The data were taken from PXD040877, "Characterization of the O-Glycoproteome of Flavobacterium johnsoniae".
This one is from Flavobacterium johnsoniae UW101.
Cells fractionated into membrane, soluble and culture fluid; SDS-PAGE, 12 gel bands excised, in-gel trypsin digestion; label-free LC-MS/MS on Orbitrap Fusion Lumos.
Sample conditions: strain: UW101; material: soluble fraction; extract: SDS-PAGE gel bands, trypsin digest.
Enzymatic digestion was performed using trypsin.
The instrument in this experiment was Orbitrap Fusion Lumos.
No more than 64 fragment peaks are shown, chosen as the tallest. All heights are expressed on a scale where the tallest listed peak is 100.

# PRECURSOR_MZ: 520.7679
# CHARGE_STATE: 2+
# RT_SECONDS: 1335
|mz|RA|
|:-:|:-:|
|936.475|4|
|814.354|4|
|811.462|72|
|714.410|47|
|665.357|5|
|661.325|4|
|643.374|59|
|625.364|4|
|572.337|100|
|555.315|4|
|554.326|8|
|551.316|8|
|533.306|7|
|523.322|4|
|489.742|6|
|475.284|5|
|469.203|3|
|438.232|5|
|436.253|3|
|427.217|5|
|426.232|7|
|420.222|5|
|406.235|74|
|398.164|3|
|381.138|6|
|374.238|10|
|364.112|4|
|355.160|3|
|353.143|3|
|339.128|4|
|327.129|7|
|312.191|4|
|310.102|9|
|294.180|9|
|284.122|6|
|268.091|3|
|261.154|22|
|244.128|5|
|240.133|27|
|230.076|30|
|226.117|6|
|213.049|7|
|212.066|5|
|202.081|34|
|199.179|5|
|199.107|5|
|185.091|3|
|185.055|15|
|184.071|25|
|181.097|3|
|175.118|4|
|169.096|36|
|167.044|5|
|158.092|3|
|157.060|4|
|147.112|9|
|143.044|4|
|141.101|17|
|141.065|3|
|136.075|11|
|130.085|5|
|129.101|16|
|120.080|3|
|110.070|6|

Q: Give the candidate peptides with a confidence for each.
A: NDPAAPTINK, firm, 99%

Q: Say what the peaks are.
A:
129.101,y1-H2O
130.085,y1-NH3
141.101,internal PA-CO
147.112,y1
169.096,internal PA
181.097,internal PT-H2O
199.107,internal PT
202.081,a2
212.066,b2-H2O
213.049,b2-NH3
230.076,b2
240.133,internal PAA
244.128,y2-NH3
261.154,y2
284.122,internal DPA
294.180,internal PTI-H2O
310.102,b3-NH3
312.191,internal PTI
327.129,b3
355.160,internal DPAA
374.238,y3
381.138,b4-NH3
398.164,b4
406.235,y8++
426.232,internal PTIN
438.232,internal PAAPT
469.203,b5
475.284,y4
551.316,internal PAAPTI
554.326,y5-H2O
555.315,y5-NH3
572.337,y5
625.364,y6-H2O
643.374,y6
714.410,y7
811.462,y8

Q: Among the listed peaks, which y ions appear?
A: y1, y2, y3, y4, y5, y6, y7 and y8.

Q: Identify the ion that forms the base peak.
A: The ion y5 gives the peak at m/z 572.337; it corresponds to the last 5 residues (PTINK), charge 1+.

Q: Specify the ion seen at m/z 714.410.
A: For m/z 714.410, the assignment is y7: the last 7 residues (AAPTINK), charge 1+.

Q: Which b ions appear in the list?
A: b2, b3, b4 and b5.